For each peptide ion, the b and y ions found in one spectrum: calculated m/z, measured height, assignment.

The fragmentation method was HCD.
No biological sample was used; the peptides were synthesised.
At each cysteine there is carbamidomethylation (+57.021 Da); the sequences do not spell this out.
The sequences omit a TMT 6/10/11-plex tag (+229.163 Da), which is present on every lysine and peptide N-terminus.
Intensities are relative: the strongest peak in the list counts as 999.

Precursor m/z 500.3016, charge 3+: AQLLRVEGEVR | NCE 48
Masse 175.119 Int. 909 = y1
Masse 274.187 Int. 879 = y2
Masse 301.207 Int. 380 = b1
Masse 403.230 Int. 20 = y3
Masse 406.271 Int. 120 = b5++
Masse 422.735 Int. 20 = y7++
Masse 429.266 Int. 999 = b2
Masse 455.805 Int. 20 = b6++
Masse 460.251 Int. 270 = y4
Masse 479.277 Int. 20 = y8++
Masse 520.327 Int. 120 = b7++
Masse 542.350 Int. 470 = b3
Masse 548.837 Int. 90 = b8++
Masse 589.294 Int. 170 = y5
Masse 613.359 Int. 80 = b9++
Masse 655.434 Int. 130 = b4
Masse 688.362 Int. 190 = y6

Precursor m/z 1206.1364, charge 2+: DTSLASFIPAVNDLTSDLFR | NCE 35
Masse 175.119 Int. 215 = y1
Masse 345.197 Int. 313 = b1
Masse 435.271 Int. 431 = y3
Masse 446.245 Int. 157 = b2
Masse 533.277 Int. 372 = b3
Masse 646.361 Int. 353 = b4
Masse 717.398 Int. 450 = b5
Masse 738.378 Int. 98 = y6
Masse 804.430 Int. 470 = b6
Masse 851.462 Int. 450 = y7
Masse 951.498 Int. 588 = b7
Masse 1064.583 Int. 685 = b8
Masse 1080.532 Int. 78 = y9
Masse 1179.600 Int. 59 = y10
Masse 1250.638 Int. 78 = y11
Masse 1347.690 Int. 999 = y12
Masse 1460.774 Int. 176 = y13
Masse 1607.843 Int. 118 = y14
Masse 1694.875 Int. 176 = y15
Masse 1765.912 Int. 137 = y16

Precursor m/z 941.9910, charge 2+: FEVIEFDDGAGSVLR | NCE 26
Masse 175.119 Int. 190 = y1
Masse 288.203 Int. 30 = y2
Masse 377.239 Int. 210 = b1
Masse 387.271 Int. 20 = y3
Masse 474.303 Int. 20 = y4
Masse 506.281 Int. 370 = b2
Masse 531.325 Int. 30 = y5
Masse 602.362 Int. 20 = y6
Masse 605.350 Int. 320 = b3
Masse 659.383 Int. 999 = y7
Masse 718.434 Int. 270 = b4
Masse 774.410 Int. 480 = y8
Masse 847.476 Int. 270 = b5
Masse 889.437 Int. 80 = y9
Masse 994.545 Int. 70 = b6
Masse 1036.506 Int. 200 = y10
Masse 1109.572 Int. 350 = b7
Masse 1165.548 Int. 170 = y11
Masse 1224.599 Int. 529 = b8
Masse 1278.632 Int. 180 = y12
Masse 1352.657 Int. 40 = b10
Masse 1377.701 Int. 120 = y13
Masse 1506.743 Int. 90 = y14
Masse 1595.779 Int. 30 = b13
Masse 1708.863 Int. 50 = b14

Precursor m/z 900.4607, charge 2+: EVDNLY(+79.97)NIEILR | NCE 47
Masse 175.119 Int. 999 = y1
Masse 288.203 Int. 240 = y2
Masse 359.213 Int. 929 = b1
Masse 401.287 Int. 310 = y3
Masse 458.281 Int. 240 = b2
Masse 530.330 Int. 120 = y4
Masse 573.308 Int. 679 = b3
Masse 643.414 Int. 60 = y5
Masse 687.351 Int. 729 = b4
Masse 757.457 Int. 60 = y6
Masse 800.435 Int. 420 = b5
Masse 1043.465 Int. 50 = b6
Masse 1113.570 Int. 20 = y8
Masse 1157.508 Int. 90 = b7
Masse 1227.613 Int. 50 = y9

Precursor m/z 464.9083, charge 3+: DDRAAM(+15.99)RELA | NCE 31
Masse 203.139 Int. 42 = y2
Masse 308.666 Int. 202 = b3++
Masse 344.185 Int. 64 = b4++
Masse 345.197 Int. 999 = b1
Masse 379.703 Int. 42 = b5++
Masse 453.221 Int. 42 = b6++
Masse 460.224 Int. 361 = b2
Masse 467.250 Int. 170 = y8++
Masse 488.283 Int. 42 = y4
Masse 524.764 Int. 446 = y9++
Masse 635.318 Int. 21 = y5
Masse 706.355 Int. 21 = y6
Masse 777.392 Int. 11 = y7

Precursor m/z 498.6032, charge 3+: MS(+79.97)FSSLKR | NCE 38
Masse 175.119 Int. 999 = y1
Masse 266.692 Int. 80 = y2++
Masse 323.234 Int. 130 = y3++
Masse 361.211 Int. 210 = b1
Masse 366.750 Int. 210 = y4++
Masse 410.266 Int. 180 = y5++
Masse 483.800 Int. 619 = y6++
Masse 528.209 Int. 20 = b2
Masse 660.345 Int. 40 = b7++
Masse 732.493 Int. 10 = y4

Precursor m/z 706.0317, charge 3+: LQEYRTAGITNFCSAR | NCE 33
Masse 175.119 Int. 240 = y1
Masse 246.156 Int. 40 = y2
Masse 333.188 Int. 40 = y3
Masse 343.254 Int. 170 = b1
Masse 428.193 Int. 30 = y7++
Masse 460.264 Int. 190 = b5++
Masse 471.313 Int. 120 = b2
Masse 493.219 Int. 30 = y4
Masse 510.787 Int. 40 = b6++
Masse 574.817 Int. 70 = b8++
Masse 600.355 Int. 559 = b3
Masse 631.359 Int. 160 = b9++
Masse 640.287 Int. 100 = y5
Masse 681.883 Int. 120 = b10++
Masse 738.904 Int. 350 = b11++
Masse 754.330 Int. 90 = y6
Masse 758.870 Int. 999 = y13++
Masse 763.419 Int. 70 = b4
Masse 812.438 Int. 140 = b12++
Masse 823.391 Int. 50 = y14++
Masse 855.378 Int. 200 = y7
Masse 887.420 Int. 150 = y15++
Masse 892.454 Int. 100 = b13++
Masse 935.970 Int. 100 = b14++
Masse 968.462 Int. 40 = y8
Masse 971.488 Int. 160 = b15++
Masse 1025.483 Int. 110 = y9
Masse 1096.520 Int. 70 = y10
Masse 1197.568 Int. 70 = y11